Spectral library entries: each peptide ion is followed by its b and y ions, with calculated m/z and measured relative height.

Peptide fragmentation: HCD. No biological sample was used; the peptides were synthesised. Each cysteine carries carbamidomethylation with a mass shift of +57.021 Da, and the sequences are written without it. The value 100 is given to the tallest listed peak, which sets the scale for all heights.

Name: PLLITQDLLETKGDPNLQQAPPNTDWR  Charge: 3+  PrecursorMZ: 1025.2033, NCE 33
885.4213:100% y7
324.2282:78% b3
211.1441:77% b2
361.1983:64% y2
956.4584:29% y8
1536.7554:21% y13
1084.5171:19% y9
443.2143:17% y7++
788.3686:14% y6
437.3122:14% b4
1212.5756:13% y10
781.4454:10% b7
175.1190:9% y1
1319.1488:9% y23++
1708.8038:7% y15
1325.6597:5% y11
969.4769:5% y17++
538.3599:4% b5
1375.6908:4% y24++
894.5295:4% b8
1090.5402:4% y19++
666.4185:4% b6
1147.0822:3% y20++
1204.5957:3% y21++
476.2252:3% y3
768.8813:3% y13++
691.3158:3% y5
918.9530:3% y16++
1033.9982:3% y18++
577.2729:2% y4
394.6879:2% y6++
1136.6561:2% b10
1268.6250:2% y22++
1432.2329:2% y25++
478.7329:1% y8++

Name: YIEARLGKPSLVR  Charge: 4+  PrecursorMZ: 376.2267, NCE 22
409.2507:100% y11+++
446.9454:76% y12+++
286.1818:19% y5++
366.2365:12% y10+++
571.3562:11% y5
613.3724:6% y11++
548.8511:4% y10++
474.3035:4% y4
277.1547:4% b2
443.2626:2% b12+++
387.2714:2% y3
274.1874:1% y2
175.1190:1% y1
435.2820:1% y8++
378.7400:1% y7++
342.5575:1% y9+++
513.3326:1% y9++
402.2242:1% b7++
350.2292:1% y6++
406.1973:1% b3

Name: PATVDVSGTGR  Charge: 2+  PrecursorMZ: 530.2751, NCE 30
891.4531:100% y9
691.3369:96% y7
169.0972:82% b2
270.1448:60% b3
477.2416:50% y5
790.4053:47% y8
576.3100:45% y6
962.4902:45% y10
484.2402:28% b5
390.2096:21% y4
175.1190:18% y1
369.2133:13% b4
583.3086:7% b6
670.3406:3% b7

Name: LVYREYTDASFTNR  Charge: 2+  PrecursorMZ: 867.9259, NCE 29
695.3471:100% y6
1040.5048:97% b8
1203.5277:25% y10
175.1190:22% y1
1074.4851:14% y9
911.4218:13% y8
532.3242:12% b4
213.1598:10% b2
810.3741:8% y7
1111.5419:8% b9
1345.6423:7% b11
761.8497:7% y12++
624.3100:7% y5
390.2096:6% y3
1198.5739:6% b10
661.3668:5% b5
537.2780:5% y4
289.1619:5% y2

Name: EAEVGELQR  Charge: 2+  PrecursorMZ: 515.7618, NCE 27
602.3256:100% y5
701.3940:30% y6
416.2616:18% y3
830.4366:15% y7
330.1296:15% b3
201.0870:11% b2
545.3042:10% y4
303.1775:7% y2
351.2007:6% y6++
175.1190:6% y1
901.4738:2% y8
429.1980:1% b4
301.6665:1% y5++
415.7220:1% y7++
451.2405:1% y8++
486.2195:1% b5
615.2620:1% b6
728.3461:1% b7

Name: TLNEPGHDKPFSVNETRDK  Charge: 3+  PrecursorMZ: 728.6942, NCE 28
863.9290:100% y15++
985.4717:52% y17++
215.1390:19% b2
762.3741:14% y6
458.2245:12% b4
329.1819:12% b3
1192.5957:11% y10
596.8015:10% y10++
786.8919:7% y13++
861.4424:6% y7
815.4026:6% y14++
519.2885:6% y4
1019.4849:6% b18++
1320.6907:5% y11
928.4503:5% y16++
718.3624:5% y12++
948.4745:5% y8
992.4796:4% b9
660.8489:4% y11++
1095.5430:4% y9
648.3311:4% y5
381.6907:4% y6++
711.8542:3% b13++
147.1128:3% y1
1042.0138:3% y18++
833.3970:3% b15++

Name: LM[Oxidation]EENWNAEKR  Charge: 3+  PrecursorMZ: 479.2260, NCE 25
588.2756:100% y9++
661.7933:68% y10++
261.1267:16% b2
503.2936:16% y4
617.3365:14% y5
523.7543:13% y8++
459.2330:10% y7++
303.2139:7% y2
432.2565:7% y3
633.2549:7% b5
175.1190:4% y1
402.2116:4% y6++
803.4158:3% y6
309.1719:3% y5++
252.1505:3% y4++
152.1106:3% y2++
390.1693:3% b3
917.4588:2% y7
519.2119:2% b4
819.3342:2% b6
1046.5013:1% y8
933.3771:1% b7
1133.4568:1% b9
216.6319:1% y3++
1004.4142:1% b8